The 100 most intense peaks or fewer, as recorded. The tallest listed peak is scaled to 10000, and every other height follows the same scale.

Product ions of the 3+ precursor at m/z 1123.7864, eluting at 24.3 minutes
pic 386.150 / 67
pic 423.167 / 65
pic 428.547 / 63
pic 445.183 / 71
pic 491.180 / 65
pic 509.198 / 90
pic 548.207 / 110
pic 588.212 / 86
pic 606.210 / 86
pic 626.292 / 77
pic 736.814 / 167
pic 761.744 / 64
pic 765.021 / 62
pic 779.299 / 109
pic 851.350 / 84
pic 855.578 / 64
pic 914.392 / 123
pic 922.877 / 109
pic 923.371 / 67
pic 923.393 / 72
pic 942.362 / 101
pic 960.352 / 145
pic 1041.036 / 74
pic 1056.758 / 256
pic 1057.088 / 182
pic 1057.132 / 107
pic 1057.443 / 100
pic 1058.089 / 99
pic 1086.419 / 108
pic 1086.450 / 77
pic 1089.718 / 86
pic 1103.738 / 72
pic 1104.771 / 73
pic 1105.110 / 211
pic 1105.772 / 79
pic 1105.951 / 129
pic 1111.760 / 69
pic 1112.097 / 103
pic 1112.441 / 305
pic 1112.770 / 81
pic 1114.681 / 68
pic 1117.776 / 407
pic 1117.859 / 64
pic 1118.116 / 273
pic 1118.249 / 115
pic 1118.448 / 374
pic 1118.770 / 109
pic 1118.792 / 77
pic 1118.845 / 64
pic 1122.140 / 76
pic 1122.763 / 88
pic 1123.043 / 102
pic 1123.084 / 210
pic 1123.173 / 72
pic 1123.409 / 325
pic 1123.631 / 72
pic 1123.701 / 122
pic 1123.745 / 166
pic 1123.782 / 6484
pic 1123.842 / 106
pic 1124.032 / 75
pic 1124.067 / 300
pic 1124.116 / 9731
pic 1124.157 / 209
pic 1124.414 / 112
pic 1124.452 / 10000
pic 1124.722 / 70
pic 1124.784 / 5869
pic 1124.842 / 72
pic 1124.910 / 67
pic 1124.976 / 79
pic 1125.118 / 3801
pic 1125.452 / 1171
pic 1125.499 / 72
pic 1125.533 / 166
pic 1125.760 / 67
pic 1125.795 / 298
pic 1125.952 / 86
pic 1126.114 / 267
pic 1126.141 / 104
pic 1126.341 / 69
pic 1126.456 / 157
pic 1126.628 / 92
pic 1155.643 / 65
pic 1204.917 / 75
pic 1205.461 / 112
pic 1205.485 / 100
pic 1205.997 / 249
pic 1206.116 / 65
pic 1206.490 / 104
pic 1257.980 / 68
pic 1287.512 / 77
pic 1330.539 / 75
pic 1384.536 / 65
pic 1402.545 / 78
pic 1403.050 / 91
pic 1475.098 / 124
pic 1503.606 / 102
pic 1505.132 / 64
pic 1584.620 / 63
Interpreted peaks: 626.292 [y6] | 914.392 [y10] | 736.814 [y16(2+)] | 922.877 [y22(2+)] | 1205.485 [y29(2+)] | 1330.539 [y31(2+)] | 1402.545 [y33(2+)] | 1584.620 [y37(2+)] | 1056.758 [y37(3+)] | 509.198 [b5] | 960.352 [b10] | 491.180 [b5-H2O] | 548.207 [b6-H2O] | 779.299 [b9-H2O] | 942.362 [b10-H2O] | 1086.419 [b12-H2O] | 1117.776 [precursor-H2O(3+)] | 1123.782 [precursor(3+)] | 445.183 [internal HGSY] | 923.371 [y22(2+)+i] | 1057.088 [y37(3+)+i] | 1118.116 [precursor-H2O(3+)+i] | 1118.448 [precursor-H2O(3+)+2i] | 1118.792 [precursor-H2O(3+)+3i] | 1205.997 [y29(2+)+i] | 1206.490 [y29(2+)+2i] | 1403.050 [y33(2+)+i]
Best hit: (+57.02)-GSYGSGGSSYGSGGGSYGSGGGGGGHGSYGSGSSSGGYR
Certainty: 40%
Neutral mass: 3368.337 Da

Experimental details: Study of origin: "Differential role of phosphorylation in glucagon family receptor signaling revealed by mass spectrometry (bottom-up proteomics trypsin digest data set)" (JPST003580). Taxon: Homo sapiens. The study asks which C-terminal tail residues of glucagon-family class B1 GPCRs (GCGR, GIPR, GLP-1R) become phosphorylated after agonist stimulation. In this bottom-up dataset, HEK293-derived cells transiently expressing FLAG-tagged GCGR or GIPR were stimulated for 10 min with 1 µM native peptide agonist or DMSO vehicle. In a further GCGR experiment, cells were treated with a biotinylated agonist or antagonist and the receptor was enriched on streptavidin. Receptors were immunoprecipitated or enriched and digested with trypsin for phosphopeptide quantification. Experimental condition: strain: FreeStyle 293-F; material: cells; treatment: glucagon (1-29); dose: 1 µM; time: 10 min. Digestion was done with trypsin.